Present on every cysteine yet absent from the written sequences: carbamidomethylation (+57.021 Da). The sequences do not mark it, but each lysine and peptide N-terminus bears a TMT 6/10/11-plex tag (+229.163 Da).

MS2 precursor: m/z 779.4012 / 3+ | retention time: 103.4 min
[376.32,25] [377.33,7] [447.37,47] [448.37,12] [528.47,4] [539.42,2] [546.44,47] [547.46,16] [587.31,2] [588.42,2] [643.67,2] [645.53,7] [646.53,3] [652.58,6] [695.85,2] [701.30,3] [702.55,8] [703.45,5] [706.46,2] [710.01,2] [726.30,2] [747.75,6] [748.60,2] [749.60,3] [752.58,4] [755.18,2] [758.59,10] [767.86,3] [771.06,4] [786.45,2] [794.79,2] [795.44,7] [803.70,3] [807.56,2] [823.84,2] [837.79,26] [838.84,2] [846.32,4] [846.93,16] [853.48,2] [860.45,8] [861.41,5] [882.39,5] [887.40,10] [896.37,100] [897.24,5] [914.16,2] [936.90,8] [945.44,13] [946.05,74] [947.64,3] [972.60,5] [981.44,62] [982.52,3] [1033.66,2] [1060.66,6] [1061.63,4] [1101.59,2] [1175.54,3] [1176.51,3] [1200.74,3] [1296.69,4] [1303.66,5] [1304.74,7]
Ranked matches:
- EEDGSLSLDGADS(fo)TGVVAK	80%
- EEDGSLSLDGADST(fo)GVVAK	5%
Positional isomers that this scan does not fully resolve.
Precursor neutral mass: 2335.182 Da
Ion assignments (best match): y1 (376.32); y2 (447.37); y3 (546.44); y4 (645.53); y5 (702.55); y6 (803.70); y8 (1033.66); y14^2 (795.44); b6 (860.45); b7 (947.64); b8 (1060.66); b9 (1175.54); b11 (1303.66); b16^2 (896.37); b17^2 (945.44); b18^2 (981.44); y3-H2O (528.47); b13-H2O^2 (758.59); b15-H2O^2 or b15-NH3^2 (837.79); b16-H2O^2 or b16-NH3^2 (887.40); b17-H2O^2 or b17-NH3^2 (936.90); y1 13C (377.33); y2 13C (448.37); y3 13C (547.46); y4 13C (646.53); b6 13C (861.41); b8 13C (1061.63)

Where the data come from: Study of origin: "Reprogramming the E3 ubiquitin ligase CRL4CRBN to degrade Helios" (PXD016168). The specimen is from Homo sapiens. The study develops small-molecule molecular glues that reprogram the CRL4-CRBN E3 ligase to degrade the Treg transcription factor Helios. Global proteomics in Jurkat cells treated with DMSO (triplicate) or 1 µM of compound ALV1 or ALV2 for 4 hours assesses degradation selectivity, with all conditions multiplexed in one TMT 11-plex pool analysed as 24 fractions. Sample details: run type: fraction series; strain: Jurkat; material: cells; health: T-cell acute lymphoblastic leukemia cell line; time: 4 hours; tmt channels: vehicle (DMSO) x3, ALV1 1 µM, ALV2 1 µM; fraction: 16. Peptides were produced with trypsin as the protease. Acquisition: CID on Orbitrap Fusion Lumos. Fragments were measured at unit resolution, so match them within 0.5 m/z.